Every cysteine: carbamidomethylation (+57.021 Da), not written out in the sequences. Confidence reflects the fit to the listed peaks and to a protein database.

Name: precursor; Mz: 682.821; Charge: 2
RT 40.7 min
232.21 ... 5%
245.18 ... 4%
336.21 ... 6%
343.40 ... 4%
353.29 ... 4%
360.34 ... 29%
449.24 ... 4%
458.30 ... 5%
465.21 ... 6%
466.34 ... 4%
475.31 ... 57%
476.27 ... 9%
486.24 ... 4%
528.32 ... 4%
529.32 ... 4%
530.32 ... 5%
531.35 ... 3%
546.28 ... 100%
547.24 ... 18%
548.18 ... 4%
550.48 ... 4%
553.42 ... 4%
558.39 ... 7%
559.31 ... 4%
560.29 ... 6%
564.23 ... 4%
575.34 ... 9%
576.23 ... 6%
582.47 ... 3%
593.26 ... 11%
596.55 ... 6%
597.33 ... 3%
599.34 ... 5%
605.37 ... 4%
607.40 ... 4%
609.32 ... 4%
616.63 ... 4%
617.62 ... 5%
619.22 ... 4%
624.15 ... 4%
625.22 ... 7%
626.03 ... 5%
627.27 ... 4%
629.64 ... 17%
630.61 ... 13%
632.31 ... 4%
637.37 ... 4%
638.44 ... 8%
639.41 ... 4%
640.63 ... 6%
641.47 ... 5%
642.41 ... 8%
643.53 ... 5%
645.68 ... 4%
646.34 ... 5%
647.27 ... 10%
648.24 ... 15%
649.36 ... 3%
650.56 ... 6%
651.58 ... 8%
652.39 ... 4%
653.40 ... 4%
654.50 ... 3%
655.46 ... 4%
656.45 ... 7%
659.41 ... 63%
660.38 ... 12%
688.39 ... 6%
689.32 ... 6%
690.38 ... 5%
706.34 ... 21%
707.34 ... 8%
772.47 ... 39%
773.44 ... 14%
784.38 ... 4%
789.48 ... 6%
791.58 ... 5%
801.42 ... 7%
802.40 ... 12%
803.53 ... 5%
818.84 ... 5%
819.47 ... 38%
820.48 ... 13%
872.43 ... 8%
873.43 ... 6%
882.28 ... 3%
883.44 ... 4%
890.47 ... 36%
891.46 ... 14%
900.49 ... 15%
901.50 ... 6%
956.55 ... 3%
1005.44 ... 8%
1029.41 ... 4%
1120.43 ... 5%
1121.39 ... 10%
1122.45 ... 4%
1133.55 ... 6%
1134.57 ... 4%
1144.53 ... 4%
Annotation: 232.21 [y2 +GR], 360.34 [y3 +Q], 475.31 [y4 +D], 546.28 [y5 +A], 659.41 [y6 +L], 772.47 [y7 +L], 900.49 [y8 +Q], 1144.53 [y10 +DE], 336.21 [b3 +GYD], 465.21 [b4 +E], 593.26 [b5 +Q], 706.34 [b6 +L], 819.47 [b7 +L], 890.47 [b8 +A], 1005.44 [b9 +D], 1133.55 [b10 +Q], 528.32 [y5-H2O], 642.41 [y6-NH3], 575.34 [b5-H2O], 688.39 [b6-H2O], 801.42 [b7-H2O], 802.40 [b7-NH3], 872.43 [b8-H2O], 476.27 [y4+i], 547.24 [y5+i], 660.38 [y6+i], 707.34 [b6+i], 773.44 [y7+i], 803.53 [b7-NH3+i], 820.48 [b7+i], 891.46 [b8+i], 901.50 [y8+i], 1134.57 [b10+i]
First choice: GYDEQLLADQGR, high, 99%
Elemental formula: C57H89N17O22
Monoisotopic mass: 1363.6368 Da
Matched intensity: 63%
Protein: Glycosyltransferase (PP_4940, Q88D87)
Precursor neutral mass: 1363.627 Da
Residues whose order the peaks leave open: G1-Y2, G11-R12

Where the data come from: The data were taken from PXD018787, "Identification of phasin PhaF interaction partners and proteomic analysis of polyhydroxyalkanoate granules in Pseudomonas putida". The sample was prepared from Pseudomonas putida KT2440. Conditions of this sample: strain: KT2440; material: PHA granules; medium: M63 nitrogen-limited minimal medium with 15 mM sodium octanoate; time: 24 hours; extract: sucrose gradient granule isolation. Enzymatic digestion was performed using trypsin. The peptide ions were fragmented by CID; the mass spectrometer was LTQ Orbitrap Velos. Fragment m/z values are accurate only to about 0.5.